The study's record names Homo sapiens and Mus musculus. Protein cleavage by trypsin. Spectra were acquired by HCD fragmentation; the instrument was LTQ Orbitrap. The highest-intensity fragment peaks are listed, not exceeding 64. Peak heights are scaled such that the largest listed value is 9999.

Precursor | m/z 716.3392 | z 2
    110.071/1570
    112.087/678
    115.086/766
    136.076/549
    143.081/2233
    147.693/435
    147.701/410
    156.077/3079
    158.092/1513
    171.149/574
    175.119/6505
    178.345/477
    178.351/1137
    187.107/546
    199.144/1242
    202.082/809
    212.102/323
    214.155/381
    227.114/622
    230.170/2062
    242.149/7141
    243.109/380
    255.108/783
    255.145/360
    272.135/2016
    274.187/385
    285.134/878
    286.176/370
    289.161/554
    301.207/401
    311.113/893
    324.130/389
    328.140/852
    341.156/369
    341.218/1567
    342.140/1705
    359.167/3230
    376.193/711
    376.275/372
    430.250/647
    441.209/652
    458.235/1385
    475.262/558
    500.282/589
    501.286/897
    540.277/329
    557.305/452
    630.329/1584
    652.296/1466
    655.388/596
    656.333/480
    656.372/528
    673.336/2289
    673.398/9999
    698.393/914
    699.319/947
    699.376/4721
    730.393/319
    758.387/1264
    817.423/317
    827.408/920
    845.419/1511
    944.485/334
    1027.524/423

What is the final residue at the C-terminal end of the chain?
Histidine (H).

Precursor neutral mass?
Neutral mass: 1430.664 Da; formula: (m/z − 1.00728) × 2.

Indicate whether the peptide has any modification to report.
Yes. Present: a TMT 6/10/11-plex tag on the N-terminus and carbamidomethylation on C9.

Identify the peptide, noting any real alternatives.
{"(+229.16)-AEAEQSVTC(+57.02)AH": 0.99}

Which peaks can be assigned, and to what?
156.077 is y1, 227.114 is y2, 301.207 is b1, 430.250 is b2, 501.286 is b3, 630.329 is b4, 758.387 is b5, 845.419 is b6, 944.485 is b7, 827.408 is b6-H2O, 1027.524 is b8-H2O, 730.393 is a5, 817.423 is a6, 110.071 is imm(H), 230.170 is whole tag

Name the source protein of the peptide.
Zinc finger ZZ-type and EF-hand domain-containing protein 1 (ZZEF1, O43149, Homo sapiens), residues 708 to 718.